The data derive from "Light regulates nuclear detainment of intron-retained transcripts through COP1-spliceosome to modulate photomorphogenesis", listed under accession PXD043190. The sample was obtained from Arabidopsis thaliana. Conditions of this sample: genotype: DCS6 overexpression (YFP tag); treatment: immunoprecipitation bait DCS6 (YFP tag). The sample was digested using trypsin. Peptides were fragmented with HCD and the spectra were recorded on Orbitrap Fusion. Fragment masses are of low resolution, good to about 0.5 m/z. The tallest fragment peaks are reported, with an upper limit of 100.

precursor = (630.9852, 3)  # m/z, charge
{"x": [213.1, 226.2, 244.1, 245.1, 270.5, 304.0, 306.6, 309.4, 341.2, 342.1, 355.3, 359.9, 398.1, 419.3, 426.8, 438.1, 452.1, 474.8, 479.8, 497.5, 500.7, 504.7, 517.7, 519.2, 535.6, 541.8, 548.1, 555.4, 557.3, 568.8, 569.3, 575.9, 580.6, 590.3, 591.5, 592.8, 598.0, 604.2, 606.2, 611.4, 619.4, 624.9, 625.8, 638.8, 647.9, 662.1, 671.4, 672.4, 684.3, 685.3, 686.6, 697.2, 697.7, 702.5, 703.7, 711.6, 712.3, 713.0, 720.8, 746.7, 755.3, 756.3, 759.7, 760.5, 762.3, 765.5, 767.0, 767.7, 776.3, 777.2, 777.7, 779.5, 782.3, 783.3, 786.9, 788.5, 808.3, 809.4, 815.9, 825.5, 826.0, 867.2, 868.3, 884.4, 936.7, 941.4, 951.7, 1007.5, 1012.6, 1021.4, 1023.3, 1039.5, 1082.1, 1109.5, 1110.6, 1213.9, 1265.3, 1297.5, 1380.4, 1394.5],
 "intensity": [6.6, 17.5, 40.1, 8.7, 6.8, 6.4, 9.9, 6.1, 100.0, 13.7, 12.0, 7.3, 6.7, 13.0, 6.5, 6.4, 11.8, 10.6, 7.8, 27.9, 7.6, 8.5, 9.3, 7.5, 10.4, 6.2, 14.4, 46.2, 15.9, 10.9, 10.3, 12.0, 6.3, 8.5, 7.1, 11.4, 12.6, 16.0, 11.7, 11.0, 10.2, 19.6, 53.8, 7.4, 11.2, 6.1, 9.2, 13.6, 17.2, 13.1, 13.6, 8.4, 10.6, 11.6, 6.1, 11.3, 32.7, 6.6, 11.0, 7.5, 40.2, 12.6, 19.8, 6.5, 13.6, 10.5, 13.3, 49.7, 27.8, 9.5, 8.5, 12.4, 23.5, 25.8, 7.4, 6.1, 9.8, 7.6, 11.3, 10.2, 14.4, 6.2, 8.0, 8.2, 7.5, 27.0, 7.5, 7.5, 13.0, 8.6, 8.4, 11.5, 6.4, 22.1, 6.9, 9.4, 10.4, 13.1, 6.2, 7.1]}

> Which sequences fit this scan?
GNNDRPKPAGEASQQPPK
Reliability: confident, 99%

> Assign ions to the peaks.
m/z 244.1: y2
m/z 341.2: y3
m/z 504.7: b10++
m/z 555.4: y11++
m/z 557.3: b5
m/z 568.8: b11++
m/z 604.2: b12++
m/z 619.4: y12++
m/z 624.9: p-H2O+++
m/z 638.8: b13-H2O++
m/z 647.9: b13++
m/z 684.3: y6
m/z 712.3: b14++
m/z 755.3: y7
m/z 756.3: y7 M+1
m/z 767.0: b15-H2O++
m/z 776.3: b15++
m/z 782.3: b7
m/z 884.4: y8
m/z 941.4: y9
m/z 1007.5: b10
m/z 1012.6: y10
m/z 1109.5: y11
m/z 1110.6: y11 M+1

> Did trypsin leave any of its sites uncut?
No site was missed.